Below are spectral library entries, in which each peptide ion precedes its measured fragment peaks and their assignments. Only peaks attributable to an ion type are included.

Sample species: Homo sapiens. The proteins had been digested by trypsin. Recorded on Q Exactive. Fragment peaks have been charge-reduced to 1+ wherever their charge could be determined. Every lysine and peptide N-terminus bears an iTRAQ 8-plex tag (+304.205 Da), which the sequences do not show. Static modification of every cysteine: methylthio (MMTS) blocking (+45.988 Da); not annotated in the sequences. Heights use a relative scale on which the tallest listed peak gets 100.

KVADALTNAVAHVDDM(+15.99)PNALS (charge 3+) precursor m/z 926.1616
110.072  34 [immonium H]
283.141  16 [internal-PNA]
305.211  19 [tag ion]
369.258  10 [b1++]
454.311  8 [b3++]
547.341  11 [b5++]
603.881  14 [b6++]
645.408  7 [b7-H2O++]
654.409  9 [b7++]
711.431  12 [b8++]
746.941  32 [b9++]
796.476  9 [b10++]
831.992  16 [b11++]
920.485  9 [p-NH3+++]
1007.576  7 [b14++]
1022.642  43 [b4+]
1138.619  21 [b16++]
2129.176  32 [b15+]
2276.214  49 [b16+]
2423.298  36 [b18-CH4SO+]
2470.296  15 [b18-NH3+]
2487.304  100 [b18+]
2558.330  62 [b19+]
Probability: 95%